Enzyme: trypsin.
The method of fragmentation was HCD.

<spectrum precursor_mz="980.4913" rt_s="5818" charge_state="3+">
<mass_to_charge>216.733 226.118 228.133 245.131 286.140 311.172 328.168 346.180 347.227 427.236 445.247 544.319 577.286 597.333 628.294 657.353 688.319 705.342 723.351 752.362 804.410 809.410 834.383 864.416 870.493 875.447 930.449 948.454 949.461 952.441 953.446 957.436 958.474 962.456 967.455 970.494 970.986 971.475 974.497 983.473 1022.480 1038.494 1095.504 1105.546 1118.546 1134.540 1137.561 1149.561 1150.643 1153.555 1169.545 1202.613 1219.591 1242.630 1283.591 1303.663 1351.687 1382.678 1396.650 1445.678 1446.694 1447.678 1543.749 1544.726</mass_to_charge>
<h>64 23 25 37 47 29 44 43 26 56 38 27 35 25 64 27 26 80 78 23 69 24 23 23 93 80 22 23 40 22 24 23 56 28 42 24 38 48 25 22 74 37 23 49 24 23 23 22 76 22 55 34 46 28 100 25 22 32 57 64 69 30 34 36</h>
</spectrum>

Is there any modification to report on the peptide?
Yes, the peptide has oxidation on M19.

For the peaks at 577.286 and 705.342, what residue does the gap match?
Subtraction gives 128.056, which matches the residue mass of glutamine (Q) (128.059).

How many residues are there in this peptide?
Peptide length = 27 residues.

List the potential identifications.
LMTVVAGPDPVNTTFLNFM(ox)AVQDDTVK
Probability: 99%
Could also be: nothing close

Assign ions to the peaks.
- 1283.59: y11
- 875.45: y8
- 705.34: y6
- 1022.48: y9
- 804.41: y7
- 427.24: b4-H2O
- 1169.55: y10
- 1105.55: y10-CH4SO
- 971.48: y17-NH3(2+)
- 1219.59: y11-CH4SO
- 328.17: b3-H2O
- 346.18: b3
- 970.99: y17-H2O(2+)
- 445.25: b4
- 245.13: b2
- 577.29: y5
- 1543.75: y13
- 311.17: internal PVN
- 544.32: b5
- 347.23: y3
- 688.32: y6-NH3
- 228.13: internal LN
- 864.42: y15-H2O(2+)
- 226.12: internal AGP
- 1134.54: y20(2+)
- 930.45: y16(2+)

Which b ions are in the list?
b2, b3, b4 and b5.

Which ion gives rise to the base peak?
That's y11 at m/z 1283.591, in other words the last 11 residues (NFMAVQDDTVK), charge 1+.

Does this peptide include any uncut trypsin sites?
None present.

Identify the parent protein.
1-phosphatidylinositol 4,5-bisphosphate phosphodiesterase beta-3 (Plcb3, P51432), residues 103 to 129.